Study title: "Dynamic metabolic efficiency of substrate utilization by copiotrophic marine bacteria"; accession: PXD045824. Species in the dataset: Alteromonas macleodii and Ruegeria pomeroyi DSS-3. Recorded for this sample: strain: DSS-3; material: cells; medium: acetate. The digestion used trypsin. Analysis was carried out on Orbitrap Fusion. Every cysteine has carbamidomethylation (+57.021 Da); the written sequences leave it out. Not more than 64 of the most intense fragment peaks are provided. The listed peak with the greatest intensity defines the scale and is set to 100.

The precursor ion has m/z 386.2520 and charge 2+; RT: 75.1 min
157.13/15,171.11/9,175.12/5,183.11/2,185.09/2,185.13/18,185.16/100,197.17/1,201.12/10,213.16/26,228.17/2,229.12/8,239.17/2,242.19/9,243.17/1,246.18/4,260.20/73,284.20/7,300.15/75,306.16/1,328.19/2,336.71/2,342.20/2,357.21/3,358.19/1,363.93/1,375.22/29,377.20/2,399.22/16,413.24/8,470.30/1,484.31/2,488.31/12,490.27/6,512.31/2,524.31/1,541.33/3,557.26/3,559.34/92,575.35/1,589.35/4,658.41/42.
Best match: IVALDLK
Assignment confidence: confident, 99%
Competing matches: nothing close
Modified residues: none
Intensity explained: 93%
Backbone bonds with an ion: 5 of 6
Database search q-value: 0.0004
Protein's organism: Ruegeria pomeroyi
Neutral mass: 770.489 Da
Order not fixed by the main ion series: L6-K7
Assigned peaks:
185.16 a2
559.34 y5
300.15 int(ALD)
260.20 y2
658.41 y6
375.22 y3
213.16 b2
185.13 int(AL)
399.22 int(VALD)
157.13 int(AL-CO)
488.31 y4
201.12 int(LD-CO)
171.11 int(VA)
242.19 y2-H2O
229.12 int(LD)
413.24 int(ALDL)
284.20 b3
357.21 y3-H2O
541.33 y5-H2O
512.31 b5
484.31 a5
342.20 int(LDL)
470.30 y4-H2O
243.17 y2-NH3
358.19 y3-NH3